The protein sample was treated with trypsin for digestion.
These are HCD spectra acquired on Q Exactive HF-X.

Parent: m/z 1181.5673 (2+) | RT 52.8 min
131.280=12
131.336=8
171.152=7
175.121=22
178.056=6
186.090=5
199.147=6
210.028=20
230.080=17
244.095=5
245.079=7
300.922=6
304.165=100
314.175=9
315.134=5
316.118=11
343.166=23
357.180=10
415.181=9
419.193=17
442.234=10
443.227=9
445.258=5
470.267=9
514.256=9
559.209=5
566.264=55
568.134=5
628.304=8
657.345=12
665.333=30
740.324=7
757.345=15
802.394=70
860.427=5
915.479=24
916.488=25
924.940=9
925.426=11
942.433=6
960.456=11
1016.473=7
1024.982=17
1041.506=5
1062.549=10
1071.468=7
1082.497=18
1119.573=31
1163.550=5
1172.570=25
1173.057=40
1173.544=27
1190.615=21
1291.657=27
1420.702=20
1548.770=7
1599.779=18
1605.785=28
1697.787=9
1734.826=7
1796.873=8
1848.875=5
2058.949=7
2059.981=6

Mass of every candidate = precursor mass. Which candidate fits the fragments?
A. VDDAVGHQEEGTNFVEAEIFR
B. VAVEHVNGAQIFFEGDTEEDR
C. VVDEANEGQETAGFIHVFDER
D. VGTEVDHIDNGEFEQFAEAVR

Answer: C (VVDEANEGQETAGFIHVFDER).

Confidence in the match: 0.99
Fragment ions:
304.17	y2
802.39	y6
566.26	y4
1173.06	precursor-NH3 2+
1119.57	y9
665.33	y5
1605.79	y14
1291.66	y11
1172.57	precursor-H2O 2+
916.49	y7 isotope
915.48	y7
175.12	y1
1190.62	y10
1420.70	y12
1082.50	y19 2+
1024.98	y18 2+
419.19	y3
757.35	b7
960.46	y17 2+
316.12	DEA internal
1062.55	y8
514.26	b5
1697.79	b16
924.94	y16 2+
314.18	b3
1796.87	b17
628.30	b6
245.08	DE internal
2058.95	b19
1016.47	y18-NH3 2+
1071.47	b10
171.15	a2
1548.77	y13
740.32	b7-NH3
1734.83	y15
942.43	b9
199.15	b2
186.09	AN internal
1848.88	y16
315.13	EAN internal
244.10	NE internal